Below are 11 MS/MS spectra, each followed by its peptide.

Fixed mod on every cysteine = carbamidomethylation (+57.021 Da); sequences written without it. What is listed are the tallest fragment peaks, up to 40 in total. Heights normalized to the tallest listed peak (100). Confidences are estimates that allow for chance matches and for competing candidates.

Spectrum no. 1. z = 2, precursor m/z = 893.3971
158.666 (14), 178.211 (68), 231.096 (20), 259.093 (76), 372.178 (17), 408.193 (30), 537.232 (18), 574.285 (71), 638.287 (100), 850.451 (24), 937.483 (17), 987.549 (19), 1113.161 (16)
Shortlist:
1. EELESM[+15.9949]NSLVTENM[+15.9949]K	confident, 99%
Protein match: Facilitated trehalose transporter Tret1-like (LOC113496359, A0A7E5VSM6)
Fragment annotation:
a2: 231.10
b2: 259.09
b3: 372.18
y3: 408.19
y4: 537.23
y5-CH4SO: 574.29
y5: 638.29
y7: 850.45
y8: 937.48

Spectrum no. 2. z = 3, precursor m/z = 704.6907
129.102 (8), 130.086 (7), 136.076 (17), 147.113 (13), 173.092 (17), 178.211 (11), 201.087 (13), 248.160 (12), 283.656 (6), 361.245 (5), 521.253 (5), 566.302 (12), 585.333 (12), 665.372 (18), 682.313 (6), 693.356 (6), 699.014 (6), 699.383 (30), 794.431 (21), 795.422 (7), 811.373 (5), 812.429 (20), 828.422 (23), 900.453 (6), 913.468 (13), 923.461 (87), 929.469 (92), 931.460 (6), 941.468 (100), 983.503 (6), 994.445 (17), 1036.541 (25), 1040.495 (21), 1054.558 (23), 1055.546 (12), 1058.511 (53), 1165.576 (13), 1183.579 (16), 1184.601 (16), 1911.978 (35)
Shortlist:
1. EALNRVEELETENSHLTK	confident, 99%
Fragment annotation:
y1-H2O: 129.10
y1-NH3: 130.09
y1: 147.11
a2: 173.09
b2: 201.09
y2: 248.16
b5-H2O++: 283.66
y3: 361.25
b5-H2O: 566.30
y5: 585.33
b6-H2O: 665.37
precursor-NH3+++: 699.01
y6: 699.38
b7: 812.43
y7: 828.42
a8: 913.47
b8-H2O: 923.46
y8: 929.47
b8: 941.47
y17-NH3++: 983.50
b9-H2O: 1036.54
y9-H2O: 1040.50
b9: 1054.56
y9: 1058.51
b10-H2O: 1165.58
y16: 1911.98

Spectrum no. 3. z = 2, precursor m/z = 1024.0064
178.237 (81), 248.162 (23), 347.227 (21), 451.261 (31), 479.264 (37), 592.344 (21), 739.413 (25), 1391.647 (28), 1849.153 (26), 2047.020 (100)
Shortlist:
1. IIDHIFDDM[+15.9949]QVDELVTK	probable, 90%
Protein match: Dolichyl-diphosphooligosaccharide--protein glycosyltransferase subunit 1 (LOC113496782, A0A7E5VU81)
Fragment annotation:
y2: 248.16
y3: 347.23
b4: 479.26
b5: 592.34
b6: 739.41

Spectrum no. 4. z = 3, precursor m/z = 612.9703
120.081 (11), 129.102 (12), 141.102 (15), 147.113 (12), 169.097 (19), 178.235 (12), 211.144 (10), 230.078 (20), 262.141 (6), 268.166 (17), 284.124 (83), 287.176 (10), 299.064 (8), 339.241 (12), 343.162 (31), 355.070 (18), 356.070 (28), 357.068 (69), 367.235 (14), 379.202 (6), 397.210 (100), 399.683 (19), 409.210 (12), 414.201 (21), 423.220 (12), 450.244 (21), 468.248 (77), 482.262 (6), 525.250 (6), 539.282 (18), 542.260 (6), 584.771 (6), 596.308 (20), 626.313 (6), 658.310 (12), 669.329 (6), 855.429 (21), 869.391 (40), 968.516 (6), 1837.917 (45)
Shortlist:
1. LM[+15.9949]DRHEALGEFIFDK	confident, 99%
Protein match: Ferritin heavy chain (Fer1HCH, A0A7E5WTY7)
Fragment annotation:
imm. F: 120.08
y1-H2O: 129.10
y1: 147.11
y2: 262.14
b6++: 399.68
y3: 409.21
b10++: 584.77
b11++: 658.31
y7: 855.43
b7: 869.39
y8: 968.52

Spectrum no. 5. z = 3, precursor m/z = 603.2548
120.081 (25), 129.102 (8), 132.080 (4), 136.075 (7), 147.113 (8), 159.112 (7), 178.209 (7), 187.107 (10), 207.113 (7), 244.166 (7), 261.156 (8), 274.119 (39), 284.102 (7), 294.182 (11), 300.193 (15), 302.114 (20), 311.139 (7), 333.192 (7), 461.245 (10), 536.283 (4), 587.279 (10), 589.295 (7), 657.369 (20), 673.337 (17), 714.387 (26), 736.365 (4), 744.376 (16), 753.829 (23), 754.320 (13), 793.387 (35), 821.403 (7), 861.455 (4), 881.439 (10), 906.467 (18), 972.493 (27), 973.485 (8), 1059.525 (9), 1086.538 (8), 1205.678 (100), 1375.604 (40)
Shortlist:
1. DWMSDYEHAHGFAGGK	confident, 99%
Protein match: Atlastin-like isoform X1 (LOC113501762, A0A7E5WDP5)
Fragment annotation:
imm. F: 120.08
y1-H2O: 129.10
imm. Y: 136.08
y1: 147.11
y2-NH3: 187.11
y3: 261.16
a2: 274.12
b2-H2O: 284.10
b2: 302.11
y6: 536.28
y11++: 587.28
y7: 673.34
y8: 744.38
y14++: 753.83
y9: 881.44
y13: 1375.60

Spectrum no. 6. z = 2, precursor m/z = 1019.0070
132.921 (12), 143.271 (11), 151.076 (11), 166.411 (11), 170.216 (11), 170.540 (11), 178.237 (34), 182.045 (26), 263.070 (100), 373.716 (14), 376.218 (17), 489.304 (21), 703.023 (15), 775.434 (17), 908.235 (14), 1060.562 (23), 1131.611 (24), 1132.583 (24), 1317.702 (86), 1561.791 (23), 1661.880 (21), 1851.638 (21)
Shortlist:
1. DM[+15.9949]LTGSVSVAEIEAELQTK	probable, 90%
Fragment annotation:
b2: 263.07
y3: 376.22
y4: 489.30
y9: 1060.56
y10: 1131.61
y12: 1317.70
y16: 1661.88

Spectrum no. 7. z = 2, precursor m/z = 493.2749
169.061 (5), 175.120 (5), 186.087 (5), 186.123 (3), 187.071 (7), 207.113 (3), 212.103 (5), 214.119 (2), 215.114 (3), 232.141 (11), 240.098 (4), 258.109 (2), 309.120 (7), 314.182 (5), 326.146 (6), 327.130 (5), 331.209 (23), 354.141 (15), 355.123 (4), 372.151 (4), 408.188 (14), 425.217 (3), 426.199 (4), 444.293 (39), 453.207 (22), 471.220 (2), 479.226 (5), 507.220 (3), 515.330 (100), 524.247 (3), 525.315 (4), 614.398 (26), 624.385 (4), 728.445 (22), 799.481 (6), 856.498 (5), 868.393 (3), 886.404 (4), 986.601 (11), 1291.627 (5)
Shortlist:
1. EGANVAIVGR	confident, 99%
Protein match: Uncharacterized protein LOC113502778 (LOC113502778, A0A7E5WHN7)
Fragment annotation:
b2-H2O: 169.06
y1: 175.12
int AN: 186.09
int NV-CO: 186.12
b2: 187.07
int NV: 214.12
y2-NH3: 215.11
y2: 232.14
b3-H2O: 240.10
b3: 258.11
y3-NH3: 314.18
y3: 331.21
b4-H2O: 354.14
b4-NH3: 355.12
b4: 372.15
y4: 444.29
b5-H2O: 453.21
b5: 471.22
y5: 515.33
b6-H2O: 524.25
y6: 614.40
y7: 728.45
y8: 799.48
y9: 856.50

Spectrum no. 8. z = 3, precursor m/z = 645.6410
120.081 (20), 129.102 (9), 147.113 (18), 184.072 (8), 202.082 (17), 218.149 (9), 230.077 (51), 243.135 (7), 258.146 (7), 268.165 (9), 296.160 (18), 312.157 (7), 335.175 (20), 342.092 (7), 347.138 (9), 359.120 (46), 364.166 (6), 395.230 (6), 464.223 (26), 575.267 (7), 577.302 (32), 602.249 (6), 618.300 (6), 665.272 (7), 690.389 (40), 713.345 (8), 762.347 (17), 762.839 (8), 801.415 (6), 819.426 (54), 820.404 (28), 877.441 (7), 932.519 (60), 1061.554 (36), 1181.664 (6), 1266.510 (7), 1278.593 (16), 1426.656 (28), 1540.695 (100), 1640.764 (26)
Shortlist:
1. [-17.0265]-QAIVDFMRDPSSAMQQK	probable, 90%
Protein match: Protein disulfide-isomerase A5 (LOC113493919, A0A7E5VHF2)
Fragment annotation:
imm. F: 120.08
y1-H2O: 129.10
y1: 147.11
y2-NH3: 258.15
a3: 268.17
b3: 296.16
b4: 395.23
b8-NH3++: 464.22
y12++: 713.35
y7-NH3: 762.35
y11: 1278.59
y13: 1540.70

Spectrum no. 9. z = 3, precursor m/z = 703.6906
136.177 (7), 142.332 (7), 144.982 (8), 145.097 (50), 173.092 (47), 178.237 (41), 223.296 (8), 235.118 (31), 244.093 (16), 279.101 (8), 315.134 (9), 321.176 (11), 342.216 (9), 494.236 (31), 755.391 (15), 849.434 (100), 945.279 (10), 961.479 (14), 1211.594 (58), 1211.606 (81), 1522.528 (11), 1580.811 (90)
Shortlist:
1. TAENIAANLPHQPTTSAASSK	probable, 90%
Protein match: Transcription-associated protein 1 isoform X1 (LOC113501572, A0A7E5WD32)
Fragment annotation:
a2: 145.10
b2: 173.09
int PH: 235.12
int EN: 244.09
y3: 321.18
y15++: 755.39
y9: 849.43
y12: 1211.61
y16: 1580.81

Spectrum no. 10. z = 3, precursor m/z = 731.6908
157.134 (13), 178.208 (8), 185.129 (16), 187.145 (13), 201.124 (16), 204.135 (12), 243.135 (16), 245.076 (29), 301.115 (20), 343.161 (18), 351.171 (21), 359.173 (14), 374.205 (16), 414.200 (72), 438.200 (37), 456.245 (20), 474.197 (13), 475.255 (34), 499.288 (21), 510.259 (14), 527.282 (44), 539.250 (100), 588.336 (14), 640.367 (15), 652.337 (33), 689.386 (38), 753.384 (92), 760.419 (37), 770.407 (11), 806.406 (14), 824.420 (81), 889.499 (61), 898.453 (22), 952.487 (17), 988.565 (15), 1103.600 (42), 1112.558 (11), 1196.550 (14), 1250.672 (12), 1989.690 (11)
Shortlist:
1. IANDIIEEVDEQATITSM[+15.9949]GK	confident, 99%
Fragment annotation:
a2: 157.13
b2: 185.13
y2: 204.14
int IE: 243.14
int DE: 245.08
int AND: 301.12
int NDI: 343.16
y3: 351.17
y4-CH4SO: 374.21
b4: 414.20
y4: 438.20
int NDII: 456.25
y5-CH4SO: 475.26
a5: 499.29
b5-NH3: 510.26
b5: 527.28
y5: 539.25
y6-CH4SO: 588.34
b6: 640.37
y6: 652.34
y7-CH4SO: 689.39
y7: 753.38
y8-CH4SO: 760.42
y8-H2O: 806.41
y8: 824.42
b8: 898.45
y9: 952.49
b10: 1112.56
y11: 1196.55

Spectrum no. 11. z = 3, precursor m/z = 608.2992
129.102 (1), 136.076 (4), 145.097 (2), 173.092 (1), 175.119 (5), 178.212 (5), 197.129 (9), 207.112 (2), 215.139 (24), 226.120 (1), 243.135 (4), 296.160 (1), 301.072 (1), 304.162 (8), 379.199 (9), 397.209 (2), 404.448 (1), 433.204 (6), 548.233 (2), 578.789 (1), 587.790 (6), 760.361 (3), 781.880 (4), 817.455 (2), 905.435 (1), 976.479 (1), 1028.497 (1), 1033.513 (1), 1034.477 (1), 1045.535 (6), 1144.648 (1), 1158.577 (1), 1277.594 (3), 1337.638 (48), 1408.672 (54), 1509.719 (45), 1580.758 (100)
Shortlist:
1. EIATAYEILRDDEER	confident, 99%
Fragment annotation:
imm. Y: 136.08
int AT-CO: 145.10
int AT: 173.09
y1: 175.12
a2: 215.14
b2: 243.14
b3-H2O: 296.16
y2: 304.16
b4-H2O: 397.21
y3: 433.20
y4: 548.23
y9-H2O++: 578.79
y9++: 587.79
y13-H2O++: 781.88
y8-NH3: 1028.50
y8: 1045.54
y10: 1337.64
y11: 1408.67
y12: 1509.72
y13: 1580.76

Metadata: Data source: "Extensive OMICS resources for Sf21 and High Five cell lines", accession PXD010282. The study's record names Spodoptera frugiperda and Trichoplusia ni. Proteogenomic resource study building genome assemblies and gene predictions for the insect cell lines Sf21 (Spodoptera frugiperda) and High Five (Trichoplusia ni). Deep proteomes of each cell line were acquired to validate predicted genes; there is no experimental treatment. Protease: trypsin. Fragment peaks have been charge-reduced to 1+ wherever their charge could be determined.